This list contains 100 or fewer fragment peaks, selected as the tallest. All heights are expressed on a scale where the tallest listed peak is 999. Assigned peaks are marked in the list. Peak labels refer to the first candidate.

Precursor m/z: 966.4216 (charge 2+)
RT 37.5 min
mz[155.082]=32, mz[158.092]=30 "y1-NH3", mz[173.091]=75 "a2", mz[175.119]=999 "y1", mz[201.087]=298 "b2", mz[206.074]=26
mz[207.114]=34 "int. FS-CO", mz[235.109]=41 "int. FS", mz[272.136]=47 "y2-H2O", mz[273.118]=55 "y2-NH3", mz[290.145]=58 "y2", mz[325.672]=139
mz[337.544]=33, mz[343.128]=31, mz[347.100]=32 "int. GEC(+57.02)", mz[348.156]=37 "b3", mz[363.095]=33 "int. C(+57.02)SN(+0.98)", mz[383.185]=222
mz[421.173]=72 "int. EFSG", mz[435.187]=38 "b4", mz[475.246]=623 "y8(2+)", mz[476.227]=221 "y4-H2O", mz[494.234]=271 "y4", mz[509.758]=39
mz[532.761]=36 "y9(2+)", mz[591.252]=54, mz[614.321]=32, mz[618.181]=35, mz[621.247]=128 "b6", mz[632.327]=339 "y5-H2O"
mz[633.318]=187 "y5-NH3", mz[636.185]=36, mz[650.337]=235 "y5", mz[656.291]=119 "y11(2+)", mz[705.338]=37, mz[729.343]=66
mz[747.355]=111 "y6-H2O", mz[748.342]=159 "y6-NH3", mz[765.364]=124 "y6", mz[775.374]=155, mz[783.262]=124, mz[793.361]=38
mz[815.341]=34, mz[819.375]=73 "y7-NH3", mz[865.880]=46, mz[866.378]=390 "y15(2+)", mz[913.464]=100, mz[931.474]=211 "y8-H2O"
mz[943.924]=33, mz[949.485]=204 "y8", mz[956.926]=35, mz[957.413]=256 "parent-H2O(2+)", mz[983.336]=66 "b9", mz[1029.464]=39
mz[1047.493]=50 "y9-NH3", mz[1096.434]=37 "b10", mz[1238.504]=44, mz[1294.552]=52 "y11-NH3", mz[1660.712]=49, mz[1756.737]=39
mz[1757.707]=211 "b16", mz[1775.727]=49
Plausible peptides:
  AEFSGEC(+57.02)SN(+0.98)LADRGFDR (confidence 99%)
Modifications: carbamidomethylation on C7 and deamidation on N9
Elemental formula: C79H118N24O31S
Calculated mass: 1930.8116 Da
Intensity explained: 79%
Bonds covered: 12 of 16
Organism: Homo sapiens
Observed mass: 1930.829 Da
Residues whose order the peaks leave open: A1-E2, G5-E6, C7-S8, G14-F15

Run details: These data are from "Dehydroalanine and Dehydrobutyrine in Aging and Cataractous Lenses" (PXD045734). The sample was sourced from Homo sapiens. The study quantifies dehydroalanine and dehydrobutyrine modifications on human lens proteins as a function of donor age and age-related nuclear cataract. Lenses from donors of different age groups, with or without cataract, were dissected into regions and fractionated by solubility before label-free proteomics. Conditions of this sample: material: lens fiber cells; extract: urea-insoluble fraction; lens region: outer nucleus. Digestion was done with trypsin. Fragmentation was carried out by HCD, with Q Exactive as the instrument.